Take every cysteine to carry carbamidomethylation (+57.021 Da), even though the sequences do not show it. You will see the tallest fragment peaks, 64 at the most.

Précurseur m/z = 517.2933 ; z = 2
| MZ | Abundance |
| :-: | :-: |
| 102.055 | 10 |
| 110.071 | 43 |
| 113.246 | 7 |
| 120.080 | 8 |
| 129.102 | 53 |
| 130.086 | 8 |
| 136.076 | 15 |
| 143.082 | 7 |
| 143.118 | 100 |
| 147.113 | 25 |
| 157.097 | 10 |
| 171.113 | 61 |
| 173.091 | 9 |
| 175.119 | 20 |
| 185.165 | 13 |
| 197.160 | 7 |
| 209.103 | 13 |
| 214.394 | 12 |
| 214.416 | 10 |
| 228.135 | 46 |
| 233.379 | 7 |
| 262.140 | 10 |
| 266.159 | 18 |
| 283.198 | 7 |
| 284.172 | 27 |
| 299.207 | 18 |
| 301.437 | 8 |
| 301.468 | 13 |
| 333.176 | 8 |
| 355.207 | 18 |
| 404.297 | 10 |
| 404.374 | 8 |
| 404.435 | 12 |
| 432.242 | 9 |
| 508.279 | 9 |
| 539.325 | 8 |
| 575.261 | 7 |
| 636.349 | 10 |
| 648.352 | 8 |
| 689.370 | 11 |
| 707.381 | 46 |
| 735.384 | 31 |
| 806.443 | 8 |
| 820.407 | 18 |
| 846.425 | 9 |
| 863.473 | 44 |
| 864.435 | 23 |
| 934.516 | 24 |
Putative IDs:
- [Carbamyl]-LAVYQAGLR	85%
- something unlisted	15%
Modifications: carbamylation on the N-terminus; Molecular formula: C46H76N14O13; Precursor mass error: +0.4 ppm; Backbone bonds with an ion: 5 of 8; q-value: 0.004; Measured neutral mass: 1032.572 Da
Peak labels:
- a1, 129.102
- immonium Y, 136.076
- b1, 157.097
- y1, 175.119
- b2, 228.135
- a3, 299.207
- prec-H2O^2, 508.279
- b6, 689.370
- y6, 707.381
- y7, 806.443

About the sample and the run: This sample is of Sus scrofa domesticus origin. Digestion enzyme: trypsin. Instrument: Q Exactive HF, HCD.